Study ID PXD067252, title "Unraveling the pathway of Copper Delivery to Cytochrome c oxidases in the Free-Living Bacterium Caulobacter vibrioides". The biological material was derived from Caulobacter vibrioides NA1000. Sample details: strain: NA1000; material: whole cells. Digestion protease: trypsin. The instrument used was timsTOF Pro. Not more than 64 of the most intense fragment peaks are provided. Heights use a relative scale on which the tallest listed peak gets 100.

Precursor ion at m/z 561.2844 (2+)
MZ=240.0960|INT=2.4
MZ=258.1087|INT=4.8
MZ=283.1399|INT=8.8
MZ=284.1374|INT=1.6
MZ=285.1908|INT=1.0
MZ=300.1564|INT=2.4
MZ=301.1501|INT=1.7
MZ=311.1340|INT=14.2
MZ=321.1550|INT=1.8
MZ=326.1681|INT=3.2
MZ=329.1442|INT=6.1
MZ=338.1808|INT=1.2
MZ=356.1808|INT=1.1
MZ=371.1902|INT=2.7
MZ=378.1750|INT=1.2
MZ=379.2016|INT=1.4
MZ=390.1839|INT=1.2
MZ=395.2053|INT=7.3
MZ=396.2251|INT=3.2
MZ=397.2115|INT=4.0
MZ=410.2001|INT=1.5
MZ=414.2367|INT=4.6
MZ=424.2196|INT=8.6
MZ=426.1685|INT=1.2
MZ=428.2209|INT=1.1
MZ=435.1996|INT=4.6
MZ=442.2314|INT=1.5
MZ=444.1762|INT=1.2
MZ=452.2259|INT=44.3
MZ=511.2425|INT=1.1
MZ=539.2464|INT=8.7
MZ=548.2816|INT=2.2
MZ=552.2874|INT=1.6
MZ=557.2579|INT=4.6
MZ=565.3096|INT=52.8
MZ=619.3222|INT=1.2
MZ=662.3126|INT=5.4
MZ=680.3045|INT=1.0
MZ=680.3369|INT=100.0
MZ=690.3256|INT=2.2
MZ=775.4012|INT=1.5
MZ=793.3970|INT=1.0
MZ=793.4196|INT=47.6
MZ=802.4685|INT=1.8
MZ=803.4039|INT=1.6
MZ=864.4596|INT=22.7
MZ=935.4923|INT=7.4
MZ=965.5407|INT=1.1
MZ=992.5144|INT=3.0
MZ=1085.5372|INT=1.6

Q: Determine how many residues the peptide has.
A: It contains 11 residues.

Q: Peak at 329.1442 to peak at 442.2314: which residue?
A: Gap 113.0872: leucine or isoleucine (L/I), residue mass 113.0841.

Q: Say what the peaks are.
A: 338.1808 [y2 +YR], 395.2053 [y3 +G], 452.2259 [y4 +G], 565.3096 [y5 +I], 680.3369 [y6 +D], 793.4196 [y7 +L], 397.2115 [y7^2], 864.4596 [y8 +A], 935.4923 [y9 +A], 992.5144 [y10 +G], 258.1087 [b3 +EGA], 329.1442 [b4 +A], 442.2314 [b5 +L], 557.2579 [b6 +D], 321.1550 [y2-NH3], 378.1750 [y3-NH3], 435.1996 [y4-NH3], 548.2816 [y5-NH3], 775.4012 [y7-H2O], 240.0960 [b3-H2O], 311.1340 [b4-H2O], 424.2196 [b5-H2O], 539.2464 [b6-H2O], 301.1501 [a4], 414.2367 [a5], 300.1564 [int ALD], 371.1902 [int AALD]

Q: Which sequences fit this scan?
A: {"EGAALDIGGYR": 0.99}

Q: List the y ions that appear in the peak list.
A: y2, y3, y4, y5, y6, y7, y8, y9 and y10.

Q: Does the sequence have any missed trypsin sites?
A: There are none.

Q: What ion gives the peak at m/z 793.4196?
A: m/z 793.4196 is due to y7, that is, the last 7 residues (LDIGGYR), charge 1+.

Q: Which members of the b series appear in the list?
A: b3, b4, b5 and b6.